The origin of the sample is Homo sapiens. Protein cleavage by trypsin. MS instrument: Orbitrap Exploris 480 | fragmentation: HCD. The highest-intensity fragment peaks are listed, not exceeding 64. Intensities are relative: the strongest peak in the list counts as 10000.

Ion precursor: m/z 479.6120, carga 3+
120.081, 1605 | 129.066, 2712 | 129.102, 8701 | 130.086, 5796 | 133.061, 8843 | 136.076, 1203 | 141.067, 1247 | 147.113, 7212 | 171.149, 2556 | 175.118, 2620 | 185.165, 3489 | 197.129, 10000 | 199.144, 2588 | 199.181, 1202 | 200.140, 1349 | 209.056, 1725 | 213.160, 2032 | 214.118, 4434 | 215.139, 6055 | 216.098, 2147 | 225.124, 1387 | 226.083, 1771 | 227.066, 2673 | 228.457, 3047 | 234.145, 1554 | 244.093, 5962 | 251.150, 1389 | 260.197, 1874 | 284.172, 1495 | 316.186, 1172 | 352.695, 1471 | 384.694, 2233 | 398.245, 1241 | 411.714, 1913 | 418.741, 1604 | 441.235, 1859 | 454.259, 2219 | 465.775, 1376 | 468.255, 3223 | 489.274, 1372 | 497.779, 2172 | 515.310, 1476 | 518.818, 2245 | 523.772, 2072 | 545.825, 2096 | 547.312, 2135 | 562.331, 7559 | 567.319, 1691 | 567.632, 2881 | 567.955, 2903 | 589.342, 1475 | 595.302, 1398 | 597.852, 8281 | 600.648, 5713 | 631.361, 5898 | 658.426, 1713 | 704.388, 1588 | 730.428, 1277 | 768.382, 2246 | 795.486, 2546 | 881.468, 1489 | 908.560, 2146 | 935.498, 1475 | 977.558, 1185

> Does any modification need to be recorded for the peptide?
No modifications to list.

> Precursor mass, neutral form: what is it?
Result 1435.814 Da; calc: (m/z − 1.00728) × 3.

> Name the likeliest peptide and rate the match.
ELASQIHRELIK
Posterior probability: 99%
Other candidates: none close

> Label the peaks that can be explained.
147.113: y1+ | 260.197: y2+ | 658.426: y5+ | 795.486: y6+ | 398.245: y6++ | 908.560: y7+ | 518.818: y8++ | 562.331: y9++ | 597.852: y10++ | 935.498: b8+ | 468.255: b8++ | 129.102: y1-H2O+ | 130.086: y1-NH3+ | 589.342: y10-NH3++ | 225.124: b2-H2O+ | 523.772: b9-H2O++ | 215.139: a2+

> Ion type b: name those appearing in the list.
b8.